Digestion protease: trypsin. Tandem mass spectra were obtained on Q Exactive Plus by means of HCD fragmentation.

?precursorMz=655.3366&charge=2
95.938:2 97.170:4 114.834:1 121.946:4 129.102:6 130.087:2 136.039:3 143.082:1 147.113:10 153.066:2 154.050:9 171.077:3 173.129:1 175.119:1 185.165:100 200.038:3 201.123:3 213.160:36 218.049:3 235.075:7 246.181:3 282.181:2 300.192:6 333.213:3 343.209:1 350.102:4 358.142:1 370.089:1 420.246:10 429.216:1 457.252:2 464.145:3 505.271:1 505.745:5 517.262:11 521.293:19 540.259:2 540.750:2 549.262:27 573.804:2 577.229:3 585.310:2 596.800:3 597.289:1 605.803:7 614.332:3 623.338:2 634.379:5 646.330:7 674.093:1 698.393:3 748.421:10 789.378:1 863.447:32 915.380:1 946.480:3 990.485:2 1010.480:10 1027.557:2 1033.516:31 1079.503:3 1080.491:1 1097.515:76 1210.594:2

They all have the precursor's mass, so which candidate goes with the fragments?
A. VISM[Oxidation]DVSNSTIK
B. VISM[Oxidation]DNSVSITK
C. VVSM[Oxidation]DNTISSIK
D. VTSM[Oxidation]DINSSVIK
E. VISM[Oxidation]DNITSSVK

E, VISM[Oxidation]DNITSSVK.

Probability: 0.99
Marked peaks: 185.165 a2 | 1097.515 y10 | 213.160 b2 | 863.447 y8 | 1033.516 y10-64 | 549.262 y10^2 | 521.293 y5 | 517.262 y10-64^2 | 147.113 y1 | 748.421 y7 | 420.246 y4 | 1010.480 y9 | 646.330 precursor-18^2 | 235.075 int. SM[Oxidation] | 605.803 y11^2 | 300.192 b3 | 129.102 y1-18 | 505.745 y9^2 | 634.379 y6 | 350.102 int. SM[Oxidation]D | 333.213 y3 | 946.480 y9-64 | 1079.503 y10-18 | 596.800 y11-18^2 | 464.145 int. SM[Oxidation]DN | 246.181 y2 | 201.123 int. IS | 540.750 y10-17^2 | 130.087 y1-17 | 540.259 y10-18^2 | 1210.594 y11 | 282.181 b3-18 | 623.338 precursor-64^2 | 573.804 y11-64^2 | 429.216 b4-18 | 1080.491 y10-17 | 173.129 int. IS-28 | 789.378 b7 | 597.289 y11-17^2
Apparently also in the isolation window: EKKEPEPTSEILQNPAR [z=3] - 175.119 y1 | 343.209 y3 | 457.252 y4 | 585.310 y5 | 698.393 y6 | 1027.557 y9